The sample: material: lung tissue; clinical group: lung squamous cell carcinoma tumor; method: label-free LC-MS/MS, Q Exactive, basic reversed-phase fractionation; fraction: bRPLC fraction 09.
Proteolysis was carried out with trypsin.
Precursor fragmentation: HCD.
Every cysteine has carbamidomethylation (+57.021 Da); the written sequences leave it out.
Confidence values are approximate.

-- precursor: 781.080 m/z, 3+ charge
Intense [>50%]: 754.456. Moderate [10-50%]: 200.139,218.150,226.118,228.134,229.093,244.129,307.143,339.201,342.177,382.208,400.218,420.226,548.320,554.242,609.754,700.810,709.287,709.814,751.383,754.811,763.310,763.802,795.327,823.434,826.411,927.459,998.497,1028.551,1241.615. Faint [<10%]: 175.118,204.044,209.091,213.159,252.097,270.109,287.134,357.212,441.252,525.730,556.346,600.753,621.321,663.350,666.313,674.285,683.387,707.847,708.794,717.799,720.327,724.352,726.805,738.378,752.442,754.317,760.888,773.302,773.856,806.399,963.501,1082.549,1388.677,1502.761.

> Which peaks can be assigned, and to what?
y2 +CK 307.143; y3 +L 420.226; y4 +K 548.320; y5 +D 663.350; y6 +Y 826.411; y7 +T 927.459; y8 +A 998.497; y10 +DK 1241.615; y11 +F 1388.677; y12^2 +L 751.383; b2 +(+43.01)-DK 287.134; b3 +L 400.218; b2-NH3 270.109; b3-H2O 382.208; b7-NH3 823.434; internal LNN 342.177; internal DKL 357.212

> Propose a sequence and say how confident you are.
1. (+43.01)-DKLNNLVLFDKATYDKLCK, probability 0.99

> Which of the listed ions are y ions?
y2, y3, y4, y5, y6, y7, y8, y10, y11 and y12.

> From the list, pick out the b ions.
b2 and b3.